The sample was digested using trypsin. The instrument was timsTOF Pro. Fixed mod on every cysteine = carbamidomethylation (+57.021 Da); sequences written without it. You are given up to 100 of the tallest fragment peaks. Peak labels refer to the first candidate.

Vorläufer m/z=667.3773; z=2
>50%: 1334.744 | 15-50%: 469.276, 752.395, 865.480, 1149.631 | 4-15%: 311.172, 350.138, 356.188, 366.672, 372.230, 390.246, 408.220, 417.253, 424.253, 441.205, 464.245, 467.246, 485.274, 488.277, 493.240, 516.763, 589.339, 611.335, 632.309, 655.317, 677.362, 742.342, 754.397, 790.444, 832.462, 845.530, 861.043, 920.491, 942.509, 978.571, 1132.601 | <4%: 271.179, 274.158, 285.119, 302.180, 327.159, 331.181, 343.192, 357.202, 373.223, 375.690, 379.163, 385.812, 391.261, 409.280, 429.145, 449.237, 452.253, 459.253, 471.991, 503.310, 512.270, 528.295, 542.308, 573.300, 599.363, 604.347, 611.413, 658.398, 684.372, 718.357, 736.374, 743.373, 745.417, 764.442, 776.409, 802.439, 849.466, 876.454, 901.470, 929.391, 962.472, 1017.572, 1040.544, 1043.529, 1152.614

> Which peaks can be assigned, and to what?
* 589.339 = y5
* 752.395 = y6
* 865.480 = y7
* 978.571 = y8
* 1149.631 = y10
* 356.188 = b4
* 469.276 = b5
* 745.417 = b7
* 832.462 = b8
* 485.274 = y4-NH3
* 1132.601 = y10-NH3
* 452.253 = b5-NH3
* 942.509 = b9-H2O
* 379.163 = int(YSQ)

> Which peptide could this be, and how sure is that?
AIGNLLYSQLNK [99%]
Probable second peptide in the scan: IGFVQLTWDKK, charge 2, m/z 667.87; its peaks: b4 417.253, b6 658.398, y5 677.362, y6 790.444, y8 1017.572